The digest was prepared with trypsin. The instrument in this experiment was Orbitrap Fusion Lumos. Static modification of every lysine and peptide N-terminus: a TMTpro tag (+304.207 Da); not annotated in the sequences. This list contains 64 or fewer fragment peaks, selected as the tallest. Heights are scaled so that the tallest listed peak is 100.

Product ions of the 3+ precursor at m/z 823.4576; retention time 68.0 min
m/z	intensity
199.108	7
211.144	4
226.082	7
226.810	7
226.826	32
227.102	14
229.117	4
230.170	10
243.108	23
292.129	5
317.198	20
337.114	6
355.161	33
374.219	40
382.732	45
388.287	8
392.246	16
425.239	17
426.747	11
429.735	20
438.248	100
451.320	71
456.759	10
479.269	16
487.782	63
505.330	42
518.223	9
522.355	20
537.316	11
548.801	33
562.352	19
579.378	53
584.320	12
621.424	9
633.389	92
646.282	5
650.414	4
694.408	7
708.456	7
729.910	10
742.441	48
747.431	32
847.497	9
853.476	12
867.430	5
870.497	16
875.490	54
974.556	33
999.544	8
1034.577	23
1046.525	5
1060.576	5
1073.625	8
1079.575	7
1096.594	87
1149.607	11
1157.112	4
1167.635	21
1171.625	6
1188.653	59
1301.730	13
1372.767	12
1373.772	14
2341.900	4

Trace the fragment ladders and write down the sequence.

The 3+ precursor at m/z 823.4576 corresponds to a neutral mass of 2467.351 Da.

In the y series, reading runs from the C-terminus and begins at water plus a proton (19.018):
y1 451.320: +432.302 = K(+304.21)
y2 579.378: +128.058 = Q
y3 742.441: +163.063 = Y
y4 870.497: +128.056 = Q
y5 999.544: +129.047 = E
y6 1096.594: +97.050 = P
y7 1167.635: +71.041 = A
Between the last y ion and the whole peptide (MH+): 1300.72 = an unread stretch

In the b series, reading runs from the N-terminus and begins at a proton (1.007):
b1 392.246: +391.239 = S with the terminal +304.21
b2 505.330: +113.084 = L/I
b3 633.389: +128.059 = Q
b4 747.431: +114.042 = N
b5 875.490: +128.059 = Q
b6 974.556: +99.066 = V
b7 1073.625: +99.069 = V
b8 1188.653: +115.028 = D
b9 1301.730: +113.077 = L/I
b10 1372.767: +71.037 = A

The peptide that matches is SLQNQVVDIAPEQYQK, with a calculated mass of 2467.357 Da. The ladders do not distinguish L from I.

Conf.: confident
Peak identities: 451.320 is y1 | 579.378 is y2 | 742.441 is y3 | 870.497 is y4 | 999.544 is y5 | 1096.594 is y6 | 548.801 is y6²⁺ | 1167.635 is y7 | 584.320 is y7²⁺ | 392.246 is b1 | 505.330 is b2 | 633.389 is b3 | 747.431 is b4 | 875.490 is b5 | 974.556 is b6 | 1073.625 is b7 | 1188.653 is b8 | 1301.730 is b9 | 1372.767 is b10 | 562.352 is y2-NH3 | 853.476 is y4-NH3 | 1079.575 is y6-NH3 | 1171.625 is b8-NH3 | 847.497 is a5 | 199.108 is internal PE-CO | 227.102 is internal PE | 229.117 is internal DI | 243.108 is internal QN | 292.129 is internal QY | 355.161 is internal PEQ | 518.223 is internal PEQY | 646.282 is internal PEQYQ | 1373.772 is b10+i